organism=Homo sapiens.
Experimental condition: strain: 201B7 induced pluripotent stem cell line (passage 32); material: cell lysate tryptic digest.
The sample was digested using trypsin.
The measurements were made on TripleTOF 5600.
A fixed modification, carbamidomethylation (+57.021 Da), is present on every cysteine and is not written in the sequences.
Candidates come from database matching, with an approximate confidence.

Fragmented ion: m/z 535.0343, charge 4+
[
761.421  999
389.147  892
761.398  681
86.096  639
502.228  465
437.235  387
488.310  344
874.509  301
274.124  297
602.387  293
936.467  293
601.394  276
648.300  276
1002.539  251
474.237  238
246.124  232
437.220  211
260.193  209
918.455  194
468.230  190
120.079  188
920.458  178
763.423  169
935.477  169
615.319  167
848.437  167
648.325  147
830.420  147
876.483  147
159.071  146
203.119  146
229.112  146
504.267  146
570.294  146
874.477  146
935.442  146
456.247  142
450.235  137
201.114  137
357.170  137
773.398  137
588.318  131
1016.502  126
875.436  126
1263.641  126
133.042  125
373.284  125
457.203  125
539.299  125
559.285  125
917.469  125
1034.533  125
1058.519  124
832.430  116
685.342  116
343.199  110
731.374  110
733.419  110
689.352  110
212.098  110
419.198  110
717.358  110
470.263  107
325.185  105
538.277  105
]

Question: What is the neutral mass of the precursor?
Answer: Take the m/z, subtract 1.00728, multiply what remains by 4, and you get 2136.108 Da.

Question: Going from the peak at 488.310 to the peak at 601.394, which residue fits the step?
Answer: The difference is 113.084, which corresponds to leucine or isoleucine (L/I), residue mass 113.084.

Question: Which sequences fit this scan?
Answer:
  IWHPNISSVTGAICLDILK: 0.99

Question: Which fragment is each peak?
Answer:
m/z 86.10: imm(L/I)
m/z 133.04: imm(C(cam))
m/z 260.19: y2
m/z 325.19: PNI internal
m/z 343.20: TGAI internal
m/z 373.28: y3
m/z 389.15: CLD internal
m/z 437.24: b3
m/z 488.31: y4
m/z 559.29: b10-H2O^2+
m/z 601.39: y5
m/z 648.33: b5
m/z 733.42: a6
m/z 761.40: b6
m/z 761.42: y6
m/z 830.42: b7-H2O
m/z 848.44: b7
m/z 874.51: y7
m/z 917.47: b8-H2O
m/z 918.46: b8-NH3
m/z 935.48: b8
m/z 1034.53: b9
m/z 1263.64: b12

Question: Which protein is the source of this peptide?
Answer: Ubiquitin-conjugating enzyme E2 K (UBE2K, P61086), residues 79 to 97.

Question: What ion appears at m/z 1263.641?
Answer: At m/z 1263.641 the ion is b12, which denotes the first 12 residues (IWHPNISSVTGA), charge 1+.